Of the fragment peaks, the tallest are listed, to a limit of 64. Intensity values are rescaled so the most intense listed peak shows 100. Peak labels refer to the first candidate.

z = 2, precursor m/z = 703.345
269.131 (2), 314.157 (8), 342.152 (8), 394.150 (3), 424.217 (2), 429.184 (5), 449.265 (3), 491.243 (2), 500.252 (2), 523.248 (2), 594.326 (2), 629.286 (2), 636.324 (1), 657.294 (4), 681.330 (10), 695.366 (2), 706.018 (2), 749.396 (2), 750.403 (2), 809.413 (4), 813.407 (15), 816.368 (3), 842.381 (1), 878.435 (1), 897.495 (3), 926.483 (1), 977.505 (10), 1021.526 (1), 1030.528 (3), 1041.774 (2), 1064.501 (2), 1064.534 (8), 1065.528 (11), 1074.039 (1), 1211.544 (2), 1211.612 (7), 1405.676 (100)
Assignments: {"1405.676": "p", "977.505": "y(8)", "314.157": "a(2)", "1064.534": "y(9)", "342.152": "b(2)", "1211.612": "y(10)", "429.184": "b(3)", "657.294": "b(5)", "749.396": "y(6)", "842.381": "b(7)", "878.435": "y(7)"}
First choice: [Carbamidomethyl]-HFSVEGQLEFR (60%); alternatively H[Carbamidomethyl]FSVEGQLEFR (30%)
Observed mass: 1404.675 Da

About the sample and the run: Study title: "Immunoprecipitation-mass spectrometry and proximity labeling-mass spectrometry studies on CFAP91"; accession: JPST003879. The sample under study is from Mus musculus. Sample details: method: nanoLC-MS/MS, timsTOF Pro. Protease: trypsin.